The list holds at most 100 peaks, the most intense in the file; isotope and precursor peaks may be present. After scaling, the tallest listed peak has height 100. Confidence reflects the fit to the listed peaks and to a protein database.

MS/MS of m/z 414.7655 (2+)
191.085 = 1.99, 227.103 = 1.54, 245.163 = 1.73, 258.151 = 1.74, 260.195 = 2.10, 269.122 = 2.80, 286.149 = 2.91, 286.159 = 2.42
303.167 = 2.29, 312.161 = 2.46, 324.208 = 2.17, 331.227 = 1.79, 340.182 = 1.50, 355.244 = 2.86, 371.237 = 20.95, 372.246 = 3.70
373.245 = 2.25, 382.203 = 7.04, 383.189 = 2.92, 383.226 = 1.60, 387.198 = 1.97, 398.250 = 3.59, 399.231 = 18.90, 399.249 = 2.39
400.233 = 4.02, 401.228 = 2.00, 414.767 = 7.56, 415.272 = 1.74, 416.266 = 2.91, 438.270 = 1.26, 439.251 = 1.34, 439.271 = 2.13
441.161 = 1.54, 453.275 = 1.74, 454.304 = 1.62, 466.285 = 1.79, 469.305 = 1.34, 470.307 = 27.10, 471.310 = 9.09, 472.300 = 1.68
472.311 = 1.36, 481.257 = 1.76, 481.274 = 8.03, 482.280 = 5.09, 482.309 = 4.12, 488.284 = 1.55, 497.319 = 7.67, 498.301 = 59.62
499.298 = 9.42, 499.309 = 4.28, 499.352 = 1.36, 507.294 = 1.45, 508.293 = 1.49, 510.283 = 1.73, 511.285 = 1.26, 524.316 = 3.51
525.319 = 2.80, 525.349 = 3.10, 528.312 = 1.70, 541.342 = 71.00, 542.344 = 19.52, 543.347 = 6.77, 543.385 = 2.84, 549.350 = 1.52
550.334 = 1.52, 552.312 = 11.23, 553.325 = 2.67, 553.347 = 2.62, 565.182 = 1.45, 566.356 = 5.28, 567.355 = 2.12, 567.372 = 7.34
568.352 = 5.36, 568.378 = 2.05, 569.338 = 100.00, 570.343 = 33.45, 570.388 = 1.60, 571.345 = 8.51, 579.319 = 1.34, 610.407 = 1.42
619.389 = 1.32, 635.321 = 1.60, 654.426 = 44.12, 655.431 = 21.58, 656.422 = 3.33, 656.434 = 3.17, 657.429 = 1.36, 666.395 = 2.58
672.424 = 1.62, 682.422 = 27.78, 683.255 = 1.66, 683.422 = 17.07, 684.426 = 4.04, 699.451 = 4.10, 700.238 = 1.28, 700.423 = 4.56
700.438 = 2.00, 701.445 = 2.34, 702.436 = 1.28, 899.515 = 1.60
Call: REIVALK (confidence 50%); alternatively RELVAIK (confidence 50%)
The sequence fits with Ile and with Leu.
Measured neutral mass: 827.516 Da
Peak annotations for the leading candidate: b5+ (569.338), a5+ (541.342), b4+ (498.301), a6+ (654.426), b5+ iso1 (570.343), b6+ (682.422), a4+ (470.307), a6+ iso1 (655.431), a3+ (371.237), a5+ iso1 (542.344), b3+ (399.231), b6+ iso1 (683.422), b5-NH3+ (552.312), a4+ iso1 (471.310), b5+ iso2 (571.345), b4-NH3+ (481.274), prec++ (414.767), b3-NH3+ (382.203), a5+ iso2 (543.347), b4-NH3+ iso1 (482.280), b6+ iso2 (684.426), b3+ iso1 (400.233), a6+ iso2 (656.434), b2+ (286.149), y5+ (543.385), b2-NH3+ (269.122), y2+ (260.195), y3+ (331.227), a2+ (258.151), prec++ iso1 (415.272), y6+ (672.424), a4+ iso2 (472.311)

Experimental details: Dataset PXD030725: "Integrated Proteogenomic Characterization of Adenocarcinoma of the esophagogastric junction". Sample source (organism): Homo sapiens. Tissue ground under liquid nitrogen, lysed, TCA precipitated, trypsin digested; phosphopeptides enriched by IMAC; nanoElute reversed-phase gradient, timsTOF Pro in PASEF mode. The protease used was trypsin.